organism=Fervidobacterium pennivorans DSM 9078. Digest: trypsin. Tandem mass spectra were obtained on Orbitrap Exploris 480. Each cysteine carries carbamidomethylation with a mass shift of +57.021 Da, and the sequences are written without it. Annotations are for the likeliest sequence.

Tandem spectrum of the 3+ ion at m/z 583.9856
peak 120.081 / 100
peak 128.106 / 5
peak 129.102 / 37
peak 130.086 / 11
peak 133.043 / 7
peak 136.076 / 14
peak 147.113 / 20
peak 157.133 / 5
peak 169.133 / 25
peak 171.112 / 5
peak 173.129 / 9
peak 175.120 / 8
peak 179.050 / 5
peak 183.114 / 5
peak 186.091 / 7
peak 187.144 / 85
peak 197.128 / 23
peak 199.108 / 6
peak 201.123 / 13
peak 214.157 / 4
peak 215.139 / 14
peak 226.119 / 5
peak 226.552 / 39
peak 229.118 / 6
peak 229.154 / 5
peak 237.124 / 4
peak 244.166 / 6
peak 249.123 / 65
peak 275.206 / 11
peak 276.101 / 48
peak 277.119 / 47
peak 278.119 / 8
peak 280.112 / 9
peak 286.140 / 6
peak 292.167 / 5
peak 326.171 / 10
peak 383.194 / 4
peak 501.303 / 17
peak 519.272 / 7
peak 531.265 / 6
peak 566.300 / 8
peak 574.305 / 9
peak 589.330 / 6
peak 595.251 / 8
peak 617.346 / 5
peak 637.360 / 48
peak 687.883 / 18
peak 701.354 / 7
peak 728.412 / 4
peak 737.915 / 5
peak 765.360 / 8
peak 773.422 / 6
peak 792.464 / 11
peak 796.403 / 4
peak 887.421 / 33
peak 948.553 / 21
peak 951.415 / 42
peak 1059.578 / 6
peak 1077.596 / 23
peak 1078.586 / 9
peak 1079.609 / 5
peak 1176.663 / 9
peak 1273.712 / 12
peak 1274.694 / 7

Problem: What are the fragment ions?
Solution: imm(F) at 120.081; y(1)-H2O at 129.102; y(1)-NH3 at 130.086; imm(Y) at 136.076; y(1) at 147.113; int PV-CO at 169.133; int TP-CO at 171.112; int VT-CO at 173.129; int VT-H2O at 183.114; int PV at 197.128; int TP at 199.108; int VT at 201.123; int EV at 229.118; a(2) at 249.123; y(2) at 275.206; b(2) at 277.119; int VEG at 286.140; int YK at 292.167; int PVE at 326.171; int PVEG at 383.194; y(4) at 501.303; y(11)^2 at 637.360; y(12)^2 at 687.883; y(13)-H2O^2 at 728.412; y(6) at 792.464; y(8) at 948.553; y(9)-H2O at 1059.578; y(9) at 1077.596; y(10) at 1176.663; y(11) at 1273.712

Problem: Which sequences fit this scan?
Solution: FEVTPVEGVYKPEKK
How sure: 99%
Alternative assignments: none

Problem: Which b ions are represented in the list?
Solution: b2.

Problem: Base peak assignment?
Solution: The ion imm(F) gives the peak at m/z 120.081; it corresponds to the immonium ion of phenylalanine.

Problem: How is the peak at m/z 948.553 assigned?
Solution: m/z 948.553, ion y(8), the last 8 residues (GVYKPEKK), charge 1+.